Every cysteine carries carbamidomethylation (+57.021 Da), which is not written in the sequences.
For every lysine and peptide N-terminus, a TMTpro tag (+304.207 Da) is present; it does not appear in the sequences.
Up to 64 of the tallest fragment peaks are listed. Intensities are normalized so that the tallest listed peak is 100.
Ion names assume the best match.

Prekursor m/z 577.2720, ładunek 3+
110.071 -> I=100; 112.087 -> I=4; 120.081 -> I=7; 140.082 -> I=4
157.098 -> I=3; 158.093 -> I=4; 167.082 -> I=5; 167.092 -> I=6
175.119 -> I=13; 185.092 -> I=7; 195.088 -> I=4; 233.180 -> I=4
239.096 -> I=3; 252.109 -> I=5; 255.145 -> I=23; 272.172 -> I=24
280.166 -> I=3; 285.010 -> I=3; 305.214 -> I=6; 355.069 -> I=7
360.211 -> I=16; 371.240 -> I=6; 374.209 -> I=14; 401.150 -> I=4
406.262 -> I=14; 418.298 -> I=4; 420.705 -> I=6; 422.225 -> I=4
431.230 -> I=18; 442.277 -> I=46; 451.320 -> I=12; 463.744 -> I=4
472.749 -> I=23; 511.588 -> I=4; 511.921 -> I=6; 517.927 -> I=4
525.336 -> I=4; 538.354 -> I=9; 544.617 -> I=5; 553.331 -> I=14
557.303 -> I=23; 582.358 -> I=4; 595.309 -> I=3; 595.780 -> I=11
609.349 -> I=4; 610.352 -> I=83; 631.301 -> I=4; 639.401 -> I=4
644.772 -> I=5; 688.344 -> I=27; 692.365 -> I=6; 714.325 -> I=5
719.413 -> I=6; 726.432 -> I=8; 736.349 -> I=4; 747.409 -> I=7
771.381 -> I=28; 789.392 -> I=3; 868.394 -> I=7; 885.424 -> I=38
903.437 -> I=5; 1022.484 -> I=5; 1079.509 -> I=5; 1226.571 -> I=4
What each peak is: 110.07 (immonium H), 112.09 (immonium R-NH3), 120.08 (immonium F), 158.09 (y1-NH3), 167.09 (internal-GH-CO), 175.12 (y1), 195.09 (internal-GH), 252.11 (internal-HN), 255.15 (y2-NH3), 272.17 (y2), 305.21 (tag ion), 371.24 (y3), 374.21 (b4 2+), 406.26 (b1), 422.23 (b5-H2O 2+), 431.23 (b5 2+), 442.28 (y4), 472.75 (b6-H3PO4 2+), 525.34 (a2), 544.62 (precursor-H3PO4 3+), 553.33 (b2), 557.30 (y5), 582.36 (a3), 595.78 (b8-H3PO4 2+), 610.35 (b3), 631.30 (b9-H3PO4 2+), 644.77 (b8 2+), 688.34 (y6), 719.41 (a4), 747.41 (b4), 771.38 (y7-H3PO4), 885.42 (y8-H3PO4), 1022.48 (y9-H3PO4), 1079.51 (y10-H3PO4), 1226.57 (y11-H3PO4)
Best hit: TFGHNT(+79.97)MDAVPR
Confidence: very high
Mods: phosphorylation on T6
Monoisotopic mass: 1728.7979 Da
Precursor mass error: -2.2 ppm
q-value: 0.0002
Taxon: Homo sapiens
Order not shown by the fragments: none

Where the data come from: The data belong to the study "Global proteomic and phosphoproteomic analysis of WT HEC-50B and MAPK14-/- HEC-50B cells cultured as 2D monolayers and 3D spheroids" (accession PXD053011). Sample: Homo sapiens. Sample details: strain: HEC-50B; material: cells; time: 12 days culture; extract: phosphopeptides (Fe-NTA enrichment); mixed conditions: wild type and MAPK14 knockout, 2D monolayer and 3D spheroid; fraction: 1. Proteins were proteolysed with trypsin. The instrument was Orbitrap Exploris 480, and the fragmentation method was HCD.